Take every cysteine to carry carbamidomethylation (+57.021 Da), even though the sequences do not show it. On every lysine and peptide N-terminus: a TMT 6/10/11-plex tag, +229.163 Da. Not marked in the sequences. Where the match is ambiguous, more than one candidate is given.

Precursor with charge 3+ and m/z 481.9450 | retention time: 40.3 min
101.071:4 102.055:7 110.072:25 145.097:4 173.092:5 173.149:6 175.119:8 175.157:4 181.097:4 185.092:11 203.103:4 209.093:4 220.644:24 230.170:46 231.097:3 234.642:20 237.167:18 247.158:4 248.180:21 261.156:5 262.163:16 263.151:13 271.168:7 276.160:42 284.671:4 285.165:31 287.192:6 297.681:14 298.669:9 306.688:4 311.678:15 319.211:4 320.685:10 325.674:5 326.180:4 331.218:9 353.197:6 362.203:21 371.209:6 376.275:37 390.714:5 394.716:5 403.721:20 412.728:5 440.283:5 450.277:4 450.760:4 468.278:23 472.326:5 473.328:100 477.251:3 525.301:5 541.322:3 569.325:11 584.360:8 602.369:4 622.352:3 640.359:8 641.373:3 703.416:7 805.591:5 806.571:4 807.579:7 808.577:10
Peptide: THTATTEPK (confident, 99%)
Calculated mass: 1442.8135 Da
Error: -0.2 ppm
Matched intensity: 66%
Cleavages seen: 8 of 8
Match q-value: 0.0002
Specificity: one end was not made by the enzyme
Order not fixed by the main ion series: none
Marked peaks: y1 at 376.275 | y2 at 473.328 | y2 2+ at 237.167 | y3 at 602.369 | y4 at 703.416 | b1 at 331.218 | b2 at 468.278 | b2 2+ at 234.642 | b3 at 569.325 | b3 2+ at 285.165 | b4 at 640.359 | b4 2+ at 320.685 | b5 2+ at 371.209 | y3-H2O at 584.360 | b3-H2O 2+ at 276.160 | b4-H2O at 622.352 | b4-H2O 2+ at 311.678 | b5-H2O 2+ at 362.203 | b6-H2O 2+ at 412.728 | b7-H2O 2+ at 477.251 | a2 at 440.283 | int TA-CO at 145.097 | int TA at 173.092 | int TT-H2O at 185.092 | int TT at 203.103 | int TE at 231.097 | E immonium at 102.055 | H immonium at 110.072 | whole tag at 230.170

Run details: The sample comes from Equus caballus. The sample: material: saliva; mixed conditions: acute abdominal disease and healthy horses with pooled internal standard. The protease used was trypsin. Instrument = Q Exactive Plus.